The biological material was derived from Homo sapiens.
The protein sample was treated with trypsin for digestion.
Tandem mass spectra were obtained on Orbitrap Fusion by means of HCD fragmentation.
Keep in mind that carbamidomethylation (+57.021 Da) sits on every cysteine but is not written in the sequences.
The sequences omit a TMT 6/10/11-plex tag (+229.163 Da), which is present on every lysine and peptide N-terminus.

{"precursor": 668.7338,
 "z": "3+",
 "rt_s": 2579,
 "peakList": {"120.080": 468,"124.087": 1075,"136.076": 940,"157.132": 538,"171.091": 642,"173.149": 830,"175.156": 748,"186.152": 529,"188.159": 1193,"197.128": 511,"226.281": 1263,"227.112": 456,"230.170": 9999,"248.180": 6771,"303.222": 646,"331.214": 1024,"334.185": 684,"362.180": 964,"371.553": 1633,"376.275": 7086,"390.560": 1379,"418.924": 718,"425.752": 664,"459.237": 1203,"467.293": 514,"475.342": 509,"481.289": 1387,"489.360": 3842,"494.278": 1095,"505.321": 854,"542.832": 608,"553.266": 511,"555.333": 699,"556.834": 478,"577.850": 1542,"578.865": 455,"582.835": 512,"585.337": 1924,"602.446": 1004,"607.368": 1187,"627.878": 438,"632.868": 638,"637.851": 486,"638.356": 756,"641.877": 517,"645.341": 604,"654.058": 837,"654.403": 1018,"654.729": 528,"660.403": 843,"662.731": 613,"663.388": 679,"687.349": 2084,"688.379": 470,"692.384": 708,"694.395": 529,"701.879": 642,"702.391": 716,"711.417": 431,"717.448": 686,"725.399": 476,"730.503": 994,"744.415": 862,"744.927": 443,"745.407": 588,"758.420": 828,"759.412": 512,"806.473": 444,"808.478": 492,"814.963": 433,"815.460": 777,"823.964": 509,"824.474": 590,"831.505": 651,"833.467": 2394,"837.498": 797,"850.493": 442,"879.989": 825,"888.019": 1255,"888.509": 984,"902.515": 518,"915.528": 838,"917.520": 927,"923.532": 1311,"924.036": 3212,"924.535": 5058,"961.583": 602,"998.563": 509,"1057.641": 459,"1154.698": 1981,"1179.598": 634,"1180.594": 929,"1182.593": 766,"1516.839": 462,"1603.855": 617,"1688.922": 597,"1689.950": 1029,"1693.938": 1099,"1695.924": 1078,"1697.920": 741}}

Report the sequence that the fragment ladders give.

The 3+ precursor ion, m/z 668.7338, has neutral mass 2003.180 Da.

The y series goes from the C-terminus, and its starting value is water plus a proton (19.018):
y1 376.275: +357.257 = K(+229.16)
y2 489.360: +113.085 = L/I
y3 602.446: +113.086 = L/I
y4 730.503: +128.057 = Q
y? 1057.641: +327.138 = a gap (residues unknown)
y? 1154.698: +97.057 = P
Going from the last y ion to the whole peptide (MH+): 849.49 = a gap (residues unknown)

b series, read from the N-terminus, beginning at a proton (1.007):
b1 331.214: +330.207 = T with the terminal +229.16
b2 494.278: +163.064 = Y
b3 607.368: +113.090 = L/I
b4 694.395: +87.027 = S
b5 850.493: +156.098 = R

Sequence with mass gaps: TYLSRP<gap 327.138>QLLK. Read L as L or I.

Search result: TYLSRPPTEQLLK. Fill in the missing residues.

- PTE: calculated 327.143, observed 327.138
Whole peptide: calculated 2003.182 Da, measured 2003.180.

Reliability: 0.99
Annotated peaks:
cleaved tag	230.17
y1+	376.28
y2+	489.36
b5-NH3+	833.47
y8+	1154.70
y8++	577.85
b3+	607.37
b2+	494.28
b1+	331.21
y3+	602.45
y4+	730.50
imm Y	136.08
b11++	758.42
y12++	837.50
b12++ isotope	815.46
b9++ isotope	638.36
b5++	425.75
a1+	303.22
b10++	701.88
precursor-H2O+++	662.73
b4+	694.40
b9++	637.85
y7+	1057.64
b5+	850.49
b12++	814.96